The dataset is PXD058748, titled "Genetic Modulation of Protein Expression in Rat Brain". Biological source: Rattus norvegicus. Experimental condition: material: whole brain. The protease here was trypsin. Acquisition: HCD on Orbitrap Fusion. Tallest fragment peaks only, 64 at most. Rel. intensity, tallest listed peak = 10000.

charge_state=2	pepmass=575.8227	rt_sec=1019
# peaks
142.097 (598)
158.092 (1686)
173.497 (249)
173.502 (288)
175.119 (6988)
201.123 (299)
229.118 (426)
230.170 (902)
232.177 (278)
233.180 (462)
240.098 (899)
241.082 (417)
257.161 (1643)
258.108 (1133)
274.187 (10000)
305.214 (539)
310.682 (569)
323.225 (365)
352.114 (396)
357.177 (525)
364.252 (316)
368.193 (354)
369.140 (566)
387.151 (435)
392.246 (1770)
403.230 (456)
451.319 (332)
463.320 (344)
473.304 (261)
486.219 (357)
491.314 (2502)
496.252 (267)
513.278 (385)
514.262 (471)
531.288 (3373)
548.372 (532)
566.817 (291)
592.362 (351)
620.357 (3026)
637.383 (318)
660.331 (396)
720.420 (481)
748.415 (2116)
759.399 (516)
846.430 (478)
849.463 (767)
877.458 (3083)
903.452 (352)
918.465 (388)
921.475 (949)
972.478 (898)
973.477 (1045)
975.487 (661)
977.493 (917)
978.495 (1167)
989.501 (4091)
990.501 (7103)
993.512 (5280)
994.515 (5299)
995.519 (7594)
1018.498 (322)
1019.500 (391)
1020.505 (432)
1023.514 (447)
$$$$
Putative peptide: (+304.21)-SVEQEVR
Certainty: secure, 99%
Chemical formula: C42[13C]7H84N12[15N]2O17
Calculated mass: 1149.6314 Da
Mass error: -0.5 ppm
Precursor neutral mass: 1149.631 Da
Residues the ladder does not order: none
Fragment ions: 274.187 is y(2) | 175.119 is y(1) | 531.288 is y(4) | 877.458 is b(5) | 620.357 is b(3) | 491.314 is b(2) | 748.415 is b(4) | 392.246 is b(1) | 158.092 is y(1)-NH3 | 257.161 is y(2)-NH3 | 258.108 is internal-EQ | 240.098 is internal-EQ-H2O | 849.463 is a(5) | 369.140 is internal-EQE-H2O | 305.214 is intact tag | 357.177 is internal-VEQ | 759.399 is y(6) | 720.420 is a(4) | 514.262 is y(4)-NH3 | 403.230 is y(3) | 387.151 is internal-EQE | 229.118 is internal-VE | 660.331 is y(5) | 513.278 is y(4)-H2O | 486.219 is internal-VEQE | 592.362 is a(3) | 463.320 is a(2) | 364.252 is a(1) | 201.123 is internal-VE-CO | 566.817 is parent-H2O²⁺ | 473.304 is b(2)-H2O